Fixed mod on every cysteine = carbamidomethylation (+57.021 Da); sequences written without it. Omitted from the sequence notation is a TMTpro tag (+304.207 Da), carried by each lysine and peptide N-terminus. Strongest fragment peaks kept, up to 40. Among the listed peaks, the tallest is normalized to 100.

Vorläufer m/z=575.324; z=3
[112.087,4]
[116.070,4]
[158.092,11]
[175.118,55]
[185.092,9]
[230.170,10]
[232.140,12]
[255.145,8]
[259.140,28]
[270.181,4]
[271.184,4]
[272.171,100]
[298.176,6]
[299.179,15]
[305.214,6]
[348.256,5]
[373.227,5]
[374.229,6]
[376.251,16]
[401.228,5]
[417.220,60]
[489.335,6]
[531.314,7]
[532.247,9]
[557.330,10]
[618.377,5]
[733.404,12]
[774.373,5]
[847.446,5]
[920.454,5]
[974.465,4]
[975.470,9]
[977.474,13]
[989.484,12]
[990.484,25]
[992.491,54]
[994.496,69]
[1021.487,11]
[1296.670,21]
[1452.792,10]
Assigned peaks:
imm. R-NH3 112.087
y1-NH3 158.092
y1 175.118
y2-NH3 255.145
y2 272.171
tag ion 305.214
a1 348.256
b1 376.251
y9+++ 417.220
b9 1452.792
What it could be:
* AVNSGGDKDPR | 0.90
Mods: only the fixed ones | Elemental formula: C60[13C]14H124N18[15N]4O24 | Calculated monoisotopic mass: 1722.9510 Da | Matched intensity: 41% | Cleavages seen: 4 of 10 | Organism: Mus musculus | Residues the ladder does not order: N3-D9

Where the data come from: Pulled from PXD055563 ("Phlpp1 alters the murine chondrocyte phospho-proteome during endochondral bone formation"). The sample originates from Mus musculus. The sample: material: chondrocytes; extract: total protein (unenriched); fraction: 02. The digesting enzyme was trypsin. Spectra from Orbitrap Fusion Lumos.